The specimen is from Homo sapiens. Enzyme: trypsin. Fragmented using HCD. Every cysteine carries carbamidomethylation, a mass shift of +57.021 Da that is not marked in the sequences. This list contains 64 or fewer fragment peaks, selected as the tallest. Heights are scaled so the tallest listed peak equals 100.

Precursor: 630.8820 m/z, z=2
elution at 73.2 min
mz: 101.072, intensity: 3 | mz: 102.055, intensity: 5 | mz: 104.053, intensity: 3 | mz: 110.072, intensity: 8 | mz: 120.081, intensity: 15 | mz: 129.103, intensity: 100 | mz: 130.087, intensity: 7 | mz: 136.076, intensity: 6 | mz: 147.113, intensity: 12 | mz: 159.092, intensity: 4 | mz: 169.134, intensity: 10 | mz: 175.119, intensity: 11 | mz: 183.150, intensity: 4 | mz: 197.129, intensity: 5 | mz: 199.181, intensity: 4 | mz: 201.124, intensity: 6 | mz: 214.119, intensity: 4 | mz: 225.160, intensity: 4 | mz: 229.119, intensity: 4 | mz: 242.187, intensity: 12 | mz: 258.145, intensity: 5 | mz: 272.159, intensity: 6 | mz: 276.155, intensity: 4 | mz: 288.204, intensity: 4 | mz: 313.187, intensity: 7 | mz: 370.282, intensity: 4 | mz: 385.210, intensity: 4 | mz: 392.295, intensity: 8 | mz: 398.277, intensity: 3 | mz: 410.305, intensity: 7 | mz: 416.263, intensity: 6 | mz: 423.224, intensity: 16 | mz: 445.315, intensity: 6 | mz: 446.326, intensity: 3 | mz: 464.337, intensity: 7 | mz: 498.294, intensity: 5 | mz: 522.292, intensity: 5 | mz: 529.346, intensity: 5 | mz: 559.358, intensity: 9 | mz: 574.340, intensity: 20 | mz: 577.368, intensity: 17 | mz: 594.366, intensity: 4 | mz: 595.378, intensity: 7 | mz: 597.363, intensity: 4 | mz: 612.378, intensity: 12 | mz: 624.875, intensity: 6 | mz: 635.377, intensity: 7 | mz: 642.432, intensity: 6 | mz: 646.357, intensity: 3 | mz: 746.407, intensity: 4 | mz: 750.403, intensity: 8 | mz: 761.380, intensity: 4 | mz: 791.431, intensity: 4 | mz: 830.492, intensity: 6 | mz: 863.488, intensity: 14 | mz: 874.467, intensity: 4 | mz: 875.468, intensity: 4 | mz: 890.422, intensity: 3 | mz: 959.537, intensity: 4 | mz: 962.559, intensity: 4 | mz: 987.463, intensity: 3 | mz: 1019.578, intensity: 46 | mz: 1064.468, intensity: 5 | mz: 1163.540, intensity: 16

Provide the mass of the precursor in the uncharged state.
1259.749 Da, which is the difference m/z − 1.00728 multiplied by 2.

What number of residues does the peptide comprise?
A total of 11 residues.

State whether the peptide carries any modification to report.
No reportable modification.

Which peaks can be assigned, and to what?
* 129.103 = y1-H2O
* 1019.578 = y9
* 574.340 = y10²⁺
* 423.224 = y3
* 120.081 = imm F
* 863.488 = y7
* 242.187 = b2
* 147.113 = y1
* 750.403 = y6
* 635.377 = y5
* 130.087 = y1-NH3
* 258.145 = y2-H2O
* 522.292 = y4
* 102.055 = imm E
* 276.155 = y2
* 370.282 = a4
* 385.210 = int GVID
* 225.160 = b2-NH3
* 962.559 = y8
* 398.277 = b4

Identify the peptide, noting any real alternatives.
LKGVIDLVFEK
How sure: secure
Not ruled out: nothing close

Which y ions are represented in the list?
y1, y2, y3, y4, y5, y6, y7, y8, y9 and y10.

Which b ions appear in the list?
b2 and b4.

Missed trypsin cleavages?
1: after K2.